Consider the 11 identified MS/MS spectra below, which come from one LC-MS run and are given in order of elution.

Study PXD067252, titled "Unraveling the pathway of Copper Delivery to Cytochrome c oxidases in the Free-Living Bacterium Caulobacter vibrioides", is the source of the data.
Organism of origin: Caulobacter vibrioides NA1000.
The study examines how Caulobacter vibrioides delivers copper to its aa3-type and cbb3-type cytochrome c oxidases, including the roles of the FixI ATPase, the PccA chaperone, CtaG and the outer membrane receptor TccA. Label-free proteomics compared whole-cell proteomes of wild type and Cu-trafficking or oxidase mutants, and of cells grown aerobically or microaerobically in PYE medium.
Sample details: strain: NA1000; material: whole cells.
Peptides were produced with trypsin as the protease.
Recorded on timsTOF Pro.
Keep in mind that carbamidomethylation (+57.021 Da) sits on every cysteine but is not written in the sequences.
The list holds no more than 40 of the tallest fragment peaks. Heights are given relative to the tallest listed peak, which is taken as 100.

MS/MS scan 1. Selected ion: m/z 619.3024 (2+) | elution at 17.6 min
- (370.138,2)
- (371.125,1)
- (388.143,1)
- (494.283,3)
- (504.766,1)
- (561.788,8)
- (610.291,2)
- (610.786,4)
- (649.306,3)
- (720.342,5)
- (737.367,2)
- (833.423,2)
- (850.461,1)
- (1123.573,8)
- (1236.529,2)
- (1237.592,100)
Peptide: DNSAIAGDYRR
Confidence: 0.99
Explained intensity: 93%; Protein: TonB-dependent receptor (CCNA_00858, A0A0H3C6P3)
Fragment assignments:
* 370.138 = b4-H2O
* 371.125 = b4-NH3
* 388.143 = b4
* 494.283 = y3
* 504.766 = y9^2
* 561.788 = y10^2
* 610.291 = p-H2O^2
* 610.786 = p-NH3^2
* 649.306 = y5-NH3
* 720.342 = y6-NH3
* 737.367 = y6
* 833.423 = y7-NH3
* 850.461 = y7
* 1237.592 = p

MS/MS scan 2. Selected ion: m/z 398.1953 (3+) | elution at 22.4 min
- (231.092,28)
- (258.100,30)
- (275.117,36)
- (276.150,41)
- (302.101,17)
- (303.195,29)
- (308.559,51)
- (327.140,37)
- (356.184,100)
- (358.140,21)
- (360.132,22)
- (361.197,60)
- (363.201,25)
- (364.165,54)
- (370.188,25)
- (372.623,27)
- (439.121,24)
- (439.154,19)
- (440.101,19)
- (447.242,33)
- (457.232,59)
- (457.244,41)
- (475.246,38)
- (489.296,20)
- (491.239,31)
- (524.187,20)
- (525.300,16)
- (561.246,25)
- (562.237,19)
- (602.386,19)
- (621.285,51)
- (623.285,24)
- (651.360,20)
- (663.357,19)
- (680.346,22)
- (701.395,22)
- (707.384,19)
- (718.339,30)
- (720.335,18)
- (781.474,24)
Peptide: HHVTPMEWR
Confidence: 0.90
Explained intensity: 27%; Protein: Quinolinate synthase (nadA, B8H2F3)
Fragment assignments:
* 356.184 = b3-H2O
* 361.197 = y2
* 457.232 = b4-H2O
* 475.246 = b4
* 621.285 = y4
* 718.339 = y5

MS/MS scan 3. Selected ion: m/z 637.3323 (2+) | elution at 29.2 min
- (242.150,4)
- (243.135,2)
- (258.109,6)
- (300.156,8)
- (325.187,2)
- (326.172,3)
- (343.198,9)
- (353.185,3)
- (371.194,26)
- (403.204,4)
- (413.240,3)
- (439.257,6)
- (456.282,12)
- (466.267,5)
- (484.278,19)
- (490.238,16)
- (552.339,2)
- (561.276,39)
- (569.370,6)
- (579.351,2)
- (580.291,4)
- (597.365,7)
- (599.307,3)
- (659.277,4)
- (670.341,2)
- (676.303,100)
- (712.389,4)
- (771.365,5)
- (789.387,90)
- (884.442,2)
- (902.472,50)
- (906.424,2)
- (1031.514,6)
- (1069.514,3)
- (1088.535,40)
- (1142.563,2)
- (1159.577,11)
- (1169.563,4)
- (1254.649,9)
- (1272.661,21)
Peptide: LAGELLDASNNR picked at isotope +1
Confidence: 0.90
Explained intensity: 92%
Fragment assignments:
* 242.150 = b3
* 243.135 = int(EL)
* 258.109 = int(AGE)
* 300.156 = int(GEL)
* 343.198 = a4
* 353.185 = b4-H2O
* 371.194 = b4
* 403.204 = y3
* 413.240 = int(GELL)
* 456.282 = a5
* 466.267 = b5-H2O
* 484.278 = b5
* 490.238 = y4
* 561.276 = y5
* 569.370 = a6
* 579.351 = b6-H2O
* 580.291 = y11^2
* 597.365 = b6
* 659.277 = y6-NH3
* 676.303 = y6
* 712.389 = b7
* 789.387 = y7
* 902.472 = y8
* 1031.514 = y9
* 1088.535 = y10
* 1159.577 = y11
* 1272.661 = p

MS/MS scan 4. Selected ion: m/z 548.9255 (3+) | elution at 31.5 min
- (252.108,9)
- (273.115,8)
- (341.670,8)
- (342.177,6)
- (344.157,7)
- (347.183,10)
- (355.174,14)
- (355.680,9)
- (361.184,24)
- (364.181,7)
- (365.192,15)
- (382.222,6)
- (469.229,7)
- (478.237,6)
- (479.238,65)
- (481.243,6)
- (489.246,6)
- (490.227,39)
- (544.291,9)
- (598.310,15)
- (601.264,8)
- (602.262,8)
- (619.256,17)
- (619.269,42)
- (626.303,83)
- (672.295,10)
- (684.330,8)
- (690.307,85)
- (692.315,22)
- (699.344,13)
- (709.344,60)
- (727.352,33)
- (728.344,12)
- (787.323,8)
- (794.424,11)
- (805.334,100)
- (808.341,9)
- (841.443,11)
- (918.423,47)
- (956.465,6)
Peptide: HNLNFTIDAEEADR
Confidence: 0.99
Explained intensity: 81%; Protein: Bifunctional protein PutA (putA, A0A0H3C5Q1)
Fragment assignments:
* 252.108 = b2
* 342.177 = int(NLN)
* 344.157 = y3-NH3
* 347.183 = b3-H2O
* 355.174 = b6-H2O^2
* 361.184 = y3
* 364.181 = b6^2
* 365.192 = b3
* 469.229 = b8-H2O^2
* 478.237 = b8^2
* 479.238 = b4
* 489.246 = int(NLNF)
* 490.227 = y4
* 598.310 = a5
* 601.264 = y5-H2O
* 619.269 = y5
* 626.303 = b5
* 672.295 = y6-H2O
* 690.307 = y6
* 709.344 = b6-H2O
* 727.352 = b6
* 787.323 = y7-H2O
* 805.334 = y7
* 918.423 = y8

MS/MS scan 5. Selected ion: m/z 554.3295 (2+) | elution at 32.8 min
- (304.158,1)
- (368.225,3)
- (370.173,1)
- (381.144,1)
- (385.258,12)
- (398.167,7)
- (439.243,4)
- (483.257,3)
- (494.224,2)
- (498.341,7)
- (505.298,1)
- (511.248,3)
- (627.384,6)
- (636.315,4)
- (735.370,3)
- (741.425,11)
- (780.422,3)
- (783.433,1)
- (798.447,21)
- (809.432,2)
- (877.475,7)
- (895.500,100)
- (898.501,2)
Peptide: VIPGNEIPIR
Confidence: 0.99
Explained intensity: 82%; Protein: Metal-dependent hydrolase (CCNA_02012, A0A0H3C8R5)
Fragment assignments:
* 385.258 = y3
* 398.167 = int(PGNE)
* 498.341 = y4
* 511.248 = int(PGNEI)
* 627.384 = y5
* 741.425 = y6
* 798.447 = y7
* 895.500 = y8

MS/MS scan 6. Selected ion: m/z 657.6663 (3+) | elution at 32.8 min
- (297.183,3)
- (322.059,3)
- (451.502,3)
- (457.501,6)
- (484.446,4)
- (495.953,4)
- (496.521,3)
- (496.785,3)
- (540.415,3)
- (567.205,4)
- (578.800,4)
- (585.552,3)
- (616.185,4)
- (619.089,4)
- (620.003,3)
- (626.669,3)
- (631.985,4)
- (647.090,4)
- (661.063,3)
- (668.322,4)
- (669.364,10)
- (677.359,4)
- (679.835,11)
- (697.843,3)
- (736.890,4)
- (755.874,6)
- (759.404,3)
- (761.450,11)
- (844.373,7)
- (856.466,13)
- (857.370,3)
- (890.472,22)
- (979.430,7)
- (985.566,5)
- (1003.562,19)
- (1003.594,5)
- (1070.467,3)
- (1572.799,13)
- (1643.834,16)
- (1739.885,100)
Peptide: TEPATLMAYHPGAGSLAQR
Confidence: 0.90
Explained intensity: 17%; Protein: ARO8 family aminotransferase/HTH DNA-binding protein (CCNA_03215, A0A0H3CE95)
Fragment assignments:
* 578.800 = y11^2
* 679.835 = y13^2
* 759.404 = y8
* 856.466 = y9
* 1572.799 = y15
* 1643.834 = y16

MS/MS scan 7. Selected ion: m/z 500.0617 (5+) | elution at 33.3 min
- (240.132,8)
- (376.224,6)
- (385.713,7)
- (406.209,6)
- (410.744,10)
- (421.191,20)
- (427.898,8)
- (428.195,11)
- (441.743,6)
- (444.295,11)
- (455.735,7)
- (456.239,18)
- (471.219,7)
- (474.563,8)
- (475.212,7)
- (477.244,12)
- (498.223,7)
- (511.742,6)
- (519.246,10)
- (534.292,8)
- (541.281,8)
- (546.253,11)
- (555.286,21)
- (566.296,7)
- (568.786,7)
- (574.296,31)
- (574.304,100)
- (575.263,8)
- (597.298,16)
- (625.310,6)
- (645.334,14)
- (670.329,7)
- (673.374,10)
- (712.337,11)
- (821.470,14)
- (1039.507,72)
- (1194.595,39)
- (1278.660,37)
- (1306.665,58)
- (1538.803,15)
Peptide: VVSHAAHAHEPGLFTTAPVPAMQK
Confidence: 0.90
Explained intensity: 45%; Protein: Acetyl-CoA acetyltransferase (CCNA_00938, A0A0H3C4Z7)
Fragment assignments:
* 385.713 = y7^2
* 406.209 = y3
* 428.195 = int(PAMQ)
* 455.735 = b9^2
* 477.244 = y4
* 568.786 = b11^2
* 574.304 = y5
* 597.298 = b12^2
* 673.374 = y6
* 1039.507 = b10
* 1306.665 = b13

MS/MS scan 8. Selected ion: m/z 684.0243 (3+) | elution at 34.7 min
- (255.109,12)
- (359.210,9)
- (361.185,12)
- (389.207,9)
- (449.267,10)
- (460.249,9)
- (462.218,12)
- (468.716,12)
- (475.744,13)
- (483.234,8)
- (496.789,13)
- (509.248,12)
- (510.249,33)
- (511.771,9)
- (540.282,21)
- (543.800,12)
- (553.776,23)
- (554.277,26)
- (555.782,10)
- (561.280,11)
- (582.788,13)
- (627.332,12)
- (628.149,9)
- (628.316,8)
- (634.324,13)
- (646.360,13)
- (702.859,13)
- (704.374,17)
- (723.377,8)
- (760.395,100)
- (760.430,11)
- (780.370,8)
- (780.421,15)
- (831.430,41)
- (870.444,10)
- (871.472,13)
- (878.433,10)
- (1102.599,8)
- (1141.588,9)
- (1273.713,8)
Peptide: LGAACHLGPASALAGGVSVGER
Confidence: 0.90
Explained intensity: 47%; Protein: UDP-perosamine 4-acetyl transferase PerB (perB, A0A0H3C781)
Fragment assignments:
* 361.185 = y3
* 460.249 = y4
* 509.248 = b11-H2O^2
* 553.776 = b12^2
* 554.277 = b12^2 M+1
* 627.332 = y14-NH3^2
* 646.360 = y6
* 702.859 = b16^2
* 760.395 = y8
* 780.370 = b8
* 780.421 = y17-H2O^2
* 831.430 = y9
* 1102.599 = y12

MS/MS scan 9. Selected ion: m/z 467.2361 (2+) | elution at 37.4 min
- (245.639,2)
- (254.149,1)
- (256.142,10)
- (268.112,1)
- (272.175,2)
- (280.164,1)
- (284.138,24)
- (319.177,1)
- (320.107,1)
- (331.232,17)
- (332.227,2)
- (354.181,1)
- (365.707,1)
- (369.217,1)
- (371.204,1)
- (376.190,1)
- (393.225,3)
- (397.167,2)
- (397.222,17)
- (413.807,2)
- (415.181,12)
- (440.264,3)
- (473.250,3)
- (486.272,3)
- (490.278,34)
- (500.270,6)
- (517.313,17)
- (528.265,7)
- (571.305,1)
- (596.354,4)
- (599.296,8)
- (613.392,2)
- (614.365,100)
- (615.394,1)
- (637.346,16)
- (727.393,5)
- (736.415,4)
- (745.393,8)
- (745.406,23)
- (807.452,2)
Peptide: GMMPWIAK
Confidence: 0.99
Explained intensity: 65%; Protein: Ketol-acid reductoisomerase (NADP(+)) (ilvC, B8GXW2)
Fragment assignments:
* 256.142 = int(PW-CO)
* 284.138 = int(PW)
* 320.107 = b3
* 331.232 = y3
* 371.204 = int(WIA)
* 397.222 = int(PWI)
* 415.181 = int(MPW)
* 517.313 = y4
* 528.265 = int(MPWI)
* 614.365 = y5
* 745.406 = y6

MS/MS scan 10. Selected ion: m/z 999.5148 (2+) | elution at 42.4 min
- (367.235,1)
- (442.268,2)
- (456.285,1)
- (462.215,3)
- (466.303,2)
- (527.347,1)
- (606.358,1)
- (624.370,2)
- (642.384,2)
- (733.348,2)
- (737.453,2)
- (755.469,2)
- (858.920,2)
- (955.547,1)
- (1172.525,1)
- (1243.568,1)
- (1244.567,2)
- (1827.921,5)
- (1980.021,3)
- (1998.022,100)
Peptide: VALTGLSIAEYFRDEEGK
Confidence: 0.90
Explained intensity: 90%; Protein: ATP synthase subunit beta (atpD, Q9A2V9)
Fragment assignments:
* 367.235 = b4-H2O
* 442.268 = b5
* 462.215 = y4
* 624.370 = b7-H2O
* 642.384 = b7
* 733.348 = y6
* 737.453 = b8-H2O
* 755.469 = b8
* 955.547 = b10
* 1172.525 = y9
* 1243.568 = y10
* 1827.921 = y16
* 1998.022 = p

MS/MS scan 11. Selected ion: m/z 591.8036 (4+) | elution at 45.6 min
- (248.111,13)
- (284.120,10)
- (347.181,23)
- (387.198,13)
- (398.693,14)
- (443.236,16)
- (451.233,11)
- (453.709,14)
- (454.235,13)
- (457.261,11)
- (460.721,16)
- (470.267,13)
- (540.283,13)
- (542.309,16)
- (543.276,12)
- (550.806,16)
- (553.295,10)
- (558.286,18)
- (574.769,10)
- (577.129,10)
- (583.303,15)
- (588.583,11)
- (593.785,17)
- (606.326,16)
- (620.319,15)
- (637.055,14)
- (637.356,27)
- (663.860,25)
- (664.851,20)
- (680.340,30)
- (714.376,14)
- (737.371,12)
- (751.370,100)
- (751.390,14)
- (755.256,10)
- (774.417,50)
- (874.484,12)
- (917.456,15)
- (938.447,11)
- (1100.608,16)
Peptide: GPGGKPDAAWTPEQVVHFMLAR
Confidence: 0.90
Explained intensity: 49%; Protein: Short chain dehydrogenase (CCNA_03799, A0A0H3CG21)
Fragment assignments:
* 454.235 = int(PEQV)
* 460.721 = b10-NH3^2
* 550.806 = y9^2
* 606.326 = y10-H2O^2
* 620.319 = y5-NH3
* 637.356 = y5
* 663.860 = y11^2
* 680.340 = b8
* 714.376 = y12^2
* 737.371 = y20^3
* 751.370 = b9
* 774.417 = y6
* 1100.608 = y9